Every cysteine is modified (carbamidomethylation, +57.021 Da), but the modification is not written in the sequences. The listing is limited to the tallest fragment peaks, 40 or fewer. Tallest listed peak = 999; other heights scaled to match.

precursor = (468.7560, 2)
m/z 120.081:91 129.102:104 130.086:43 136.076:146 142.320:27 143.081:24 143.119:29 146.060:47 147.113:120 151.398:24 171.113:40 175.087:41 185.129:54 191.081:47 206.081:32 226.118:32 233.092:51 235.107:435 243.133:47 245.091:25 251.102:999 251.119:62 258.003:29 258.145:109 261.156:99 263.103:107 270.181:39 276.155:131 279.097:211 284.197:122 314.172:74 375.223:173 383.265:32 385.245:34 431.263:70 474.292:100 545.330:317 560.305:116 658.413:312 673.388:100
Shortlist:
  DYLAVVEK, very high
Molecular formula: C43H69N9O14
Calculated monoisotopic mass: 935.4964 Da
Intensity explained: 66%
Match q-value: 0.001
Protein: WD repeat-containing protein 18 (LOC113499888, A0A7E5W6N1)
Location: 51-58
Organism: Trichoplusia ni
Order not shown by the fragments: D1-Y2
Peak identities:
m/z 120.081:91 [none] 129.102:104 [y1-H2O] 130.086:43 [y1-NH3] 136.076:146 [immonium Y] 142.320:27 [none] 143.081:24 [none] 143.119:29 [int. AV-CO] 146.060:47 [none] 147.113:120 [y1] 151.398:24 [none] 171.113:40 [int. AV] 175.087:41 [none] 185.129:54 [int. LA] 191.081:47 [none] 206.081:32 [none] 226.118:32 [none] 233.092:51 [none] 235.107:435 [none] 243.133:47 [none] 245.091:25 [none] 251.102:999 [a2] 251.119:62 [none] 258.003:29 [none] 258.145:109 [y2-H2O] 261.156:99 [none] 263.103:107 [none] 270.181:39 [int. AVV] 276.155:131 [y2] 279.097:211 [b2] 284.197:122 [int. LAV] 314.172:74 [none] 375.223:173 [y3] 383.265:32 [int. LAVV] 385.245:34 [none] 431.263:70 [none] 474.292:100 [y4] 545.330:317 [y5] 560.305:116 [none] 658.413:312 [y6] 673.388:100 [none]

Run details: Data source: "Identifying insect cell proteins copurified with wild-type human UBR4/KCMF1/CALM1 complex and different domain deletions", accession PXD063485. The biological material was derived from Trichoplusia ni. Experimental condition: strain: High Five cells; material: purified recombinant human UBR4/KCMF1/CALM1 complex with copurified insect proteins; extract: HisTrap affinity and size-exclusion purification. Enzyme used for proteolysis: trypsin. The fragmentation method was HCD, and the measurements were made on Orbitrap Exploris 480.